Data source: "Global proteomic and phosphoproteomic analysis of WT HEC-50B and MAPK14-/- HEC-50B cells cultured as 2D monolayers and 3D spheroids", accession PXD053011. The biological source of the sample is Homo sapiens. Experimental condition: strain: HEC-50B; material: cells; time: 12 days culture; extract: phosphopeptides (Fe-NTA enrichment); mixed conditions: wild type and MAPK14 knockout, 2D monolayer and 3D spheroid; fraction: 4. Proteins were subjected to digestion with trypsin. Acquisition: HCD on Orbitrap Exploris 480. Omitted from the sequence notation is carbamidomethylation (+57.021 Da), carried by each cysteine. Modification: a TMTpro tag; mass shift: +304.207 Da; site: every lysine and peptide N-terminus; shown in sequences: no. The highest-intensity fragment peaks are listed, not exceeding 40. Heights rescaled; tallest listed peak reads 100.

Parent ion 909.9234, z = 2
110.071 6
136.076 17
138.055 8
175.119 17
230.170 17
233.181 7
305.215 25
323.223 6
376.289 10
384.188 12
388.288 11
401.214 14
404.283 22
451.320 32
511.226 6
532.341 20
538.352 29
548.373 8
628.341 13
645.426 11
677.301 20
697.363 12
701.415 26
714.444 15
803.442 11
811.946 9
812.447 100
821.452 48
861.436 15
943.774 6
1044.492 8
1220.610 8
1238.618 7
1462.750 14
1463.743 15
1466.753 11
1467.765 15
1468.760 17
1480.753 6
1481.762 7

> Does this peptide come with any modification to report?
Yes, record phosphorylation on S4 and phosphorylation on S7.

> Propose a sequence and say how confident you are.
VQIS[+79.9663]PDS[+79.9663]GGLPER
Confidence in the match: near certain, 99%

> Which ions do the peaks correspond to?
m/z 175.119: y1
m/z 401.214: y3
m/z 628.341: y6
m/z 404.283: b1
m/z 532.341: b2
m/z 645.426: b3
m/z 384.188: y3-NH3
m/z 697.363: y7-H3PO4
m/z 714.444: b4-H3PO4
m/z 376.289: a1
m/z 305.215: intact tag

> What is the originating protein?
Far upstream element-binding protein 2 (KHSRP, Q92945), residues 178 to 190.

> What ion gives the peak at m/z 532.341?
The m/z 532.341 peak is b2, meaning the first 2 residues (VQ), charge 1+.

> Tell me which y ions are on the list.
y1, y3 and y6.